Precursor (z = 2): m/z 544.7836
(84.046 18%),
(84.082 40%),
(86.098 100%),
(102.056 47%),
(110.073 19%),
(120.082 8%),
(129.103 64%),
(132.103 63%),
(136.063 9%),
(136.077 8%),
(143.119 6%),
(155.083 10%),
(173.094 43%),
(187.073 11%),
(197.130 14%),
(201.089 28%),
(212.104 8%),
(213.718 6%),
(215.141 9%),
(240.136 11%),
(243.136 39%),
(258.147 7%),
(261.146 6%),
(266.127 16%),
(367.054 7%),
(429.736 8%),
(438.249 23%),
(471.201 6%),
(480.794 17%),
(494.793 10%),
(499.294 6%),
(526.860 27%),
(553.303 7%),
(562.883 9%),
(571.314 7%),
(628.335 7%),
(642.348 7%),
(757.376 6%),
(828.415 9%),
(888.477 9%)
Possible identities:
1) AEEKLAGEEL	highly likely, 85%
2) EALKEQEEI	less likely, 10%
The fragments do not clearly separate these candidates.
Elemental formula: C46H77N11O19; Explained intensity: 60%; Source protein: Hepatoma-derived growth factor-related protein 2 (HDGFL2, Q7Z4V5); Measured neutral mass: 1087.553 Da; Order not fixed by the main ion series: A1-E2, E3-L5, G7-E8
Fragment assignments, taking the likeliest candidate: 132.103 = y1, 261.146 = y2, 888.477 = y8, 201.089 = b2, 571.314 = b5, 642.348 = b6, 828.415 = b8, 243.136 = y2-H2O, 553.303 = b5-H2O, 173.094 = a2, 187.073 = int. GE, 240.136 = int. EK-H2O, 258.147 = int. EK, 84.046 = immonium E-H2O, 84.082 = immonium K-NH3, 86.098 = immonium L/I, 102.056 = immonium E

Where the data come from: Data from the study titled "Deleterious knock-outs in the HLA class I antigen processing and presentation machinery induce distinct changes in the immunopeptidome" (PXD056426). Biological source: Homo sapiens. Conditions of this sample: strain: HAP1; material: cultured cells; extract: HLA class I immunopeptides (W6/32 immunoprecipitation). The peptides were not produced by a protease digestion step. MS/MS on Q Exactive HF, fragmentation by HCD.